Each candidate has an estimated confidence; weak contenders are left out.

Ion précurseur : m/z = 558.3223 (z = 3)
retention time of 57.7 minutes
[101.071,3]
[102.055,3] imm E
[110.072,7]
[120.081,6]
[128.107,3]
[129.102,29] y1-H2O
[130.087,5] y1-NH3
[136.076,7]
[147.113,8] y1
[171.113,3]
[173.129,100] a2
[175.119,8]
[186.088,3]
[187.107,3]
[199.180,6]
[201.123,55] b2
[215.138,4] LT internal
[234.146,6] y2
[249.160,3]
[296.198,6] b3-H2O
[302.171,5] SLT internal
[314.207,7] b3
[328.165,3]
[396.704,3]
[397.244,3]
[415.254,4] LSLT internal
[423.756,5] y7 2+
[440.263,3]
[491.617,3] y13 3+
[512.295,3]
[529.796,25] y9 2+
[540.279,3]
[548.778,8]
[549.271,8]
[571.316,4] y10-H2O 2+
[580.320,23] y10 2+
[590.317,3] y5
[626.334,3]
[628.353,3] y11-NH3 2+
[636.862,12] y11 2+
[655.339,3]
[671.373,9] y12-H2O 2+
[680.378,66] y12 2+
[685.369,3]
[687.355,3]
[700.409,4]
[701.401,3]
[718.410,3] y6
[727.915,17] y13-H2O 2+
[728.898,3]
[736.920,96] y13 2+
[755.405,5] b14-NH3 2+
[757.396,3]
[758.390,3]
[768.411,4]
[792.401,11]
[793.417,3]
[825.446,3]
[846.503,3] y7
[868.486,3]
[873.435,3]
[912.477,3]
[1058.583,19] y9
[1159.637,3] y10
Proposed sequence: SLLSLTPDKKENLSK, probability 99%
Formula: C73H129N19O25
Theoretical neutral mass: 1671.9407 Da
Bond coverage: 10 of 14
Protein: Protein FAM83B (FAM83B, Q5T0W9)
Residues: 777-791
Residues whose order the peaks leave open: S1-L2, P7-D8, E11-L13

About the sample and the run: The sample was prepared from Homo sapiens. Sample details: material: cultured breast cancer cells. Protease: trypsin. Fragmentation by HCD.